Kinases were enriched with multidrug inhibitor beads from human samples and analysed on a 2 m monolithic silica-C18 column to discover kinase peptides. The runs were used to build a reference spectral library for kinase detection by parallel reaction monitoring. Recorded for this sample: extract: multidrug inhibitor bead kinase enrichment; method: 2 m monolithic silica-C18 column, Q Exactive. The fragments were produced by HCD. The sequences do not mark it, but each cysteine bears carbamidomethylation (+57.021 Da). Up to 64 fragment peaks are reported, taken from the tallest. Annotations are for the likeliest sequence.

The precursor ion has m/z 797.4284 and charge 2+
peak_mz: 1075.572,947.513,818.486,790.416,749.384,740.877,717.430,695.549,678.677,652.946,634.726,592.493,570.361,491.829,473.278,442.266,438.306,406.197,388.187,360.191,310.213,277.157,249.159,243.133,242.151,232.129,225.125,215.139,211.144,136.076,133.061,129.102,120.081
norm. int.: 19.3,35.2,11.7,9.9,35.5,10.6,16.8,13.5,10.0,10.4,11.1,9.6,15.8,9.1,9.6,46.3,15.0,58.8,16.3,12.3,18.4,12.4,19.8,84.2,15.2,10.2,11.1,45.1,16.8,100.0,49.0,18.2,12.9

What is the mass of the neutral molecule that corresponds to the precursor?
The m/z less the proton mass (1.00728), all multiplied by 2, is 1592.842 Da.

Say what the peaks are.
immonium F = 120.081; y1 = 133.061; immonium Y = 136.076; int. PL = 211.144; a2 = 215.139; b2-18 = 225.125; y2 = 232.129; int. LQ = 242.151; b2 = 243.133; int. LY-28 = 249.159; int. LY = 277.157; int. PLV = 310.213; b3-18 = 388.187; b3 = 406.197; int. KPLV = 438.306; y4 = 442.266; y5 = 570.361; y6 = 717.430; y8 = 947.513; y9 = 1075.572

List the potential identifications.
1) ELYLQETFKPLVN, probability 99%

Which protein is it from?
5'-AMP-activated protein kinase subunit gamma-2 (PRKAG2, Q9UGJ0), residues 351 to 363.

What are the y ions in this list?
y1, y2, y4, y5, y6, y8 and y9.